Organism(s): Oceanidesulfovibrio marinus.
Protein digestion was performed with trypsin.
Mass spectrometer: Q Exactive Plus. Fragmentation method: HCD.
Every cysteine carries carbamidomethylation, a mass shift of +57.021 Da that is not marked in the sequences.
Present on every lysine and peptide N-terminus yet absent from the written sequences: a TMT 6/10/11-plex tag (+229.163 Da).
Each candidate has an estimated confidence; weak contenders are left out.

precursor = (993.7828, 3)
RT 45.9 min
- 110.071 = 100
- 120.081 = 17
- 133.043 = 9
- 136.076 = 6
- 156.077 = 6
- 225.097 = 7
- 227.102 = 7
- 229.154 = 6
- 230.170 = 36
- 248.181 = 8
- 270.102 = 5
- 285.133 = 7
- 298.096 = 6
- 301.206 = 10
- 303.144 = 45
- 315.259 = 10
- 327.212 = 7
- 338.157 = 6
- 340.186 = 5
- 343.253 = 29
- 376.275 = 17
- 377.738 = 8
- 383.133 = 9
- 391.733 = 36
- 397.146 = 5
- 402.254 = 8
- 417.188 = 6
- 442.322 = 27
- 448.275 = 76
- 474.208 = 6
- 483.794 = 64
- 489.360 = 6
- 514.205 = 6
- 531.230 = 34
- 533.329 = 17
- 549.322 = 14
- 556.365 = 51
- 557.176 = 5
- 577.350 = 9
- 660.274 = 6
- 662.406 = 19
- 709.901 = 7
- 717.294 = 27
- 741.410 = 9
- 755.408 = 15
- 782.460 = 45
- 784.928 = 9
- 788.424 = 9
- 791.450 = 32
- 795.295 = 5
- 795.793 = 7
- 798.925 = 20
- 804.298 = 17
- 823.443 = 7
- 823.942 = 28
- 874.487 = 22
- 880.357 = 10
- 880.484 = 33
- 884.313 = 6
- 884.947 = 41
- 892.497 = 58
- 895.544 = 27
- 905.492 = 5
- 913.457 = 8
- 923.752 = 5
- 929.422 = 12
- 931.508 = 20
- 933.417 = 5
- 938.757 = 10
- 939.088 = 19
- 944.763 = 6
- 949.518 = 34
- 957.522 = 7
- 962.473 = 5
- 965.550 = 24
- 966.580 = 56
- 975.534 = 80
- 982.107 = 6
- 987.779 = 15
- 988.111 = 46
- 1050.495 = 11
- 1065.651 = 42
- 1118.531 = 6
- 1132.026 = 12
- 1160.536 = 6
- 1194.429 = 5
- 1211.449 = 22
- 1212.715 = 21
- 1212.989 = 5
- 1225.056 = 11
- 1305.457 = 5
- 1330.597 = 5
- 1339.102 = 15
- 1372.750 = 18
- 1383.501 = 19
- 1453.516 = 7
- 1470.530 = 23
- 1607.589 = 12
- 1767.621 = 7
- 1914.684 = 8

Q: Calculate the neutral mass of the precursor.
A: Neutral mass: 2978.327 Da; formula: (m/z − 1.00728) × 3.

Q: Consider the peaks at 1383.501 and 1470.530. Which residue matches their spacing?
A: The residue mass of serine (S) is 87.032, which matches the gap of 87.029.

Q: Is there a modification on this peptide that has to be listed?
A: Nope.

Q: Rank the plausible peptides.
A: LVNPELAVFCHSGDGCNYGEGGNHF, probability 99%

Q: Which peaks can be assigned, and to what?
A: 110.071 Imm-H | 966.580 b7 | 556.365 b3 | 988.111 p-NH3+++ | 303.144 y2 | 782.460 b5 | 1065.651 b8 | 884.947 b14++ | 230.170 whole tag | 531.230 y5 | 343.253 b1 | 717.294 y7 | 442.322 b2 | 895.544 b6 | 1470.530 y14 | 1211.449 y11 | 1212.715 b9 | 798.925 b12++ | 1383.501 y13 | 1372.750 b10 | 804.298 y15++ | 120.081 Imm-F | 755.408 b11++ | 1339.102 b23++ | 987.779 p-H2O+++ | 1132.026 b18++ | 1607.589 y15 | 1225.056 b20++ | 1050.495 b17++ | 880.357 y8 | 315.259 a1 | 133.043 Imm-C(cam) | 913.457 b15++ | 1914.684 y17 | 225.097 int(HS) | 795.793 y15-NH3++ | 285.133 y2-H2O | 227.102 int(PE) | 1453.516 y14-NH3 | 1767.621 y16 | 660.274 y6 | 884.313 y16++ | 417.188 y3 | 514.205 y5-NH3 | 1160.536 b19++ | 298.096 int(CH) | 474.208 y4 | 136.076 Imm-Y | 270.102 int(CH-CO) | 1330.597 b23-NH3++ | 397.146 int(HSGD) | 795.295 y15-H2O++ | 340.186 int(PEL) | 1194.429 y11-NH3

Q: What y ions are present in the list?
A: y2, y3, y4, y5, y6, y7, y8, y11, y13, y14, y15, y16 and y17.

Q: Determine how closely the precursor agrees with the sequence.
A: Against the calculated m/z of 993.7832, the error is -0.4 ppm.